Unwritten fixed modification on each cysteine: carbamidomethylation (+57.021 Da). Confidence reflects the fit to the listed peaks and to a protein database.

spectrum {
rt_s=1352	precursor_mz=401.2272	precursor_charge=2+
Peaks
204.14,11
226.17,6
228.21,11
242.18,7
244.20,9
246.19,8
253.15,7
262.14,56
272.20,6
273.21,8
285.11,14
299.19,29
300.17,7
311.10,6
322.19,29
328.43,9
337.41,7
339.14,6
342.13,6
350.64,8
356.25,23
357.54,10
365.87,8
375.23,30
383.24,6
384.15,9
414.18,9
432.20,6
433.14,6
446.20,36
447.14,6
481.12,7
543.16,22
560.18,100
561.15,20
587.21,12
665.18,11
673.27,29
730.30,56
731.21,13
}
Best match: AGINAIDK, confident
Molecular formula: C34H60N10O12 | Theoretical neutral mass: 800.4392 Da | Error: +0.8 ppm | Bonds covered: 6 of 7 | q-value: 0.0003 | Organism: Bacillus subtilis | Neutral mass: 800.440 Da | Stretches of unproven order: D7-K8
Interpreted peaks: b(3) = 242.18, y(2) = 262.14, y(6)²⁺ = 337.41, b(4)-NH3 = 339.14, b(4) = 356.25, y(7)²⁺ = 365.87, y(3) = 375.23, y(4) = 446.20, y(4) M+1 = 447.14, y(5)-NH3 = 543.16, y(5) = 560.18, y(5) M+1 = 561.15, y(6) = 673.27, y(7) = 730.30, y(7) M+1 = 731.21

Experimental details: The analysed material came from Bacillus subtilis subsp. subtilis NCIB 3610 = ATCC 6051 = DSM 10. Recorded for this sample: strain: NCIB 3610; material: pellicle biofilm cells; time: 28 h. Proteolytic enzyme: trypsin. Fragmentation = HCD. Fragment m/z values are accurate only to about 0.5.